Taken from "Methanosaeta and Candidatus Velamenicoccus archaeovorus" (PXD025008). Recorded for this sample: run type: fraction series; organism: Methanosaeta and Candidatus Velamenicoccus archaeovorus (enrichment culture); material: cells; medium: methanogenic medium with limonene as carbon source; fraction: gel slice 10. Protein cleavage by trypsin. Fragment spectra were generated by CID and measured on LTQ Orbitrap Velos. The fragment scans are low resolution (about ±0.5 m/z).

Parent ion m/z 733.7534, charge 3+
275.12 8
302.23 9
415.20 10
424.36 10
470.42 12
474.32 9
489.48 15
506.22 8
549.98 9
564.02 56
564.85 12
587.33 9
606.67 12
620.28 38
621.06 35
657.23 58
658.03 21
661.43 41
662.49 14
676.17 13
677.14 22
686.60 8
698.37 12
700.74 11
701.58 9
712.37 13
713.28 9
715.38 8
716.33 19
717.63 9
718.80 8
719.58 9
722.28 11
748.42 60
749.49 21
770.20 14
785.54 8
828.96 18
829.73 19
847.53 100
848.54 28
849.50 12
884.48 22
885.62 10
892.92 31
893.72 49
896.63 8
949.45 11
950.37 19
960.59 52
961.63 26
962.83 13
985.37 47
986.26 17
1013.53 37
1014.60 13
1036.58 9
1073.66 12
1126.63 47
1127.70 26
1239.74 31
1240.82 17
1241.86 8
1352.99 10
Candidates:
1. TEAIKELVELLIVSGDVDKK - 99%
Formula: C98H171N23O33
Calculated mass: 2198.2410 Da
Error: -1.2 ppm
Matched intensity: 69%
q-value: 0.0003
Measured neutral mass: 2198.238 Da
Order taken from the database: T1-E2, E6-L7, G15-D18
Ions assigned:
* 847.53 = y8
* 748.42 = y7
* 657.23 = y18³⁺
* 564.02 = b10²⁺
* 960.59 = y9
* 1126.63 = b10
* 985.37 = y18²⁺
* 661.43 = y6
* 620.28 = b11²⁺
* 1013.53 = b9
* 892.92 = y16²⁺
* 1239.74 = b11
* 848.54 = y8 13C
* 961.63 = y9 13C
* 1127.70 = b10 13C
* 677.14 = b12²⁺
* 884.48 = b8
* 749.49 = y7 13C
* 828.96 = y15²⁺
* 1240.82 = b11 13C
* 770.20 = b14²⁺
* 662.49 = y6 13C
* 1014.60 = b9 13C
* 1073.66 = y10
* 949.45 = y17²⁺
* 415.20 = b4
* 885.62 = b8 13C
* 424.36 = y8²⁺
* 302.23 = b3
* 587.33 = y5-NH3
* 717.63 = b13-H2O²⁺
* 275.12 = y2
* 785.54 = b7
* 896.63 = b17-H2O²⁺